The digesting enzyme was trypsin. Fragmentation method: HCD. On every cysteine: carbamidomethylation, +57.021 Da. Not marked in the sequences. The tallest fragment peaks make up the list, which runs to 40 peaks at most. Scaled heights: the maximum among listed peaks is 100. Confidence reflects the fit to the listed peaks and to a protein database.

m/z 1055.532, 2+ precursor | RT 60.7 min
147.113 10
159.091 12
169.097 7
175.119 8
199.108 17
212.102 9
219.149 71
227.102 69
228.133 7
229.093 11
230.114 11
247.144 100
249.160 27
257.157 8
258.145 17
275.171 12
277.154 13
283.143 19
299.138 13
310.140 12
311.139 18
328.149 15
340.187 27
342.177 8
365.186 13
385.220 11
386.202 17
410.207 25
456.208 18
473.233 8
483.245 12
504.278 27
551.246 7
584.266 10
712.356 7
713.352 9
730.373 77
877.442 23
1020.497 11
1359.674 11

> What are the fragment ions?
247.144 [b2], 730.373 [y6], 219.149 [a2], 227.102 [internal PE], 249.160 [internal YL-CO], 504.278 [y4], 340.187 [internal PEI], 410.207 [b3], 877.442 [y7], 283.143 [internal FY-CO], 311.139 [internal FY], 456.208 [internal PETQ], 386.202 [y3-NH3], 199.108 [internal PE-CO], 258.145 [y2-NH3], 328.149 [internal PET], 277.154 [internal YL], 310.140 [internal PET-H2O], 275.171 [y2], 483.245 [internal PEIE[Methyl]], 230.114 [internal TQ], 229.093 [internal GGN], 1359.674 [y11], 385.220 [y3-H2O], 1020.497 [y8], 584.266 [internal PETQQ], 147.113 [y1], 713.352 [y6-NH3], 212.102 [internal NP], 342.177 [internal LGGN], 228.133 [internal LGG], 712.356 [y6-H2O]

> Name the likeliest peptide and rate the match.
{"VFYLGGNPEIE[Methyl]FPETQQK": "highly likely, 85%"}

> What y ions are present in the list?
y1, y2, y4, y6, y7, y8 and y11.

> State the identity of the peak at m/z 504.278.
The peak at m/z 504.278 is the ion y4, which here means the last 4 residues (TQQK), charge 1+.

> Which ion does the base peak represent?
At m/z 247.144 the ion is b2, which denotes the first 2 residues (VF), charge 1+.